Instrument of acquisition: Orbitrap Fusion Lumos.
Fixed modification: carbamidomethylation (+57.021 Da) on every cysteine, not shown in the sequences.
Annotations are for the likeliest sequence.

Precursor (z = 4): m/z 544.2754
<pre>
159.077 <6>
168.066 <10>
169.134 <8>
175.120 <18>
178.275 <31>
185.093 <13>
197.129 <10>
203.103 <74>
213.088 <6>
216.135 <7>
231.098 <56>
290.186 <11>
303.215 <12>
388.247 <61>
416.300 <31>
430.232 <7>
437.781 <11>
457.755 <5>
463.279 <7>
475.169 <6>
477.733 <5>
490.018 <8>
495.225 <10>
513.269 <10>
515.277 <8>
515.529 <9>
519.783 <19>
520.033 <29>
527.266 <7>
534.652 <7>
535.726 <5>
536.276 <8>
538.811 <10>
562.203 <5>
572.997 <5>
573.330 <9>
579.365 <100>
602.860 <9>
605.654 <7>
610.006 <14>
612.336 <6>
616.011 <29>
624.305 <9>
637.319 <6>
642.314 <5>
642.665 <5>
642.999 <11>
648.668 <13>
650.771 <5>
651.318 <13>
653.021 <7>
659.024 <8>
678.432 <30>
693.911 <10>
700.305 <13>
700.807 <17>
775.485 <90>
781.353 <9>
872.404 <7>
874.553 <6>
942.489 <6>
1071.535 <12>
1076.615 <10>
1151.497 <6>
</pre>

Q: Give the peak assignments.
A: 175.120 = y1 +R | 303.215 = y2 +K | 416.300 = y3 +L | 579.365 = y4 +Y | 290.186 = y4 2+ | 678.432 = y5 +V | 775.485 = y6 +P | 388.247 = y6 2+ | 874.553 = y7 +V | 437.781 = y7 2+ | 1076.615 = y9 +SD | 538.811 = y9 2+ | 602.860 = y10 2+ +K | 605.654 = y15 3+ | 648.668 = y16 3+ +E | 231.098 = b2 +TE | 475.169 = b4 +ED | 562.203 = b5 +S | 650.771 = b11 2+ | 700.305 = b12 2+ +V | 693.911 = y12-H3PO4 2+ | 213.088 = b2-H2O | 872.404 = b8-H3PO4 | 651.318 = b12-H3PO4 2+ | 203.103 = a2 | 519.783 = precursor-H3PO4 4+ | 169.134 = int VP-CO | 197.129 = int VP | 216.135 = int SK | 430.232 = int KSDV | 520.033 = precursor-H3PO4 4+ 13C | 700.807 = b12 2+ 13C

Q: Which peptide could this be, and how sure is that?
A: TEEDSKS(ph)IKSDVPVYLKR - good, 95% / TEEDS(ph)KSIKSDVPVYLKR - speculative, 5%

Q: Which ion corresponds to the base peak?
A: m/z 579.365 is y4: the last 4 residues (YLKR), charge 1+.

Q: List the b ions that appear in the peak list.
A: b2, b4, b5, b11 and b12.

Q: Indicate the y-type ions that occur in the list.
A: y1, y2, y3, y4, y5, y6, y7, y9, y10, y15 and y16.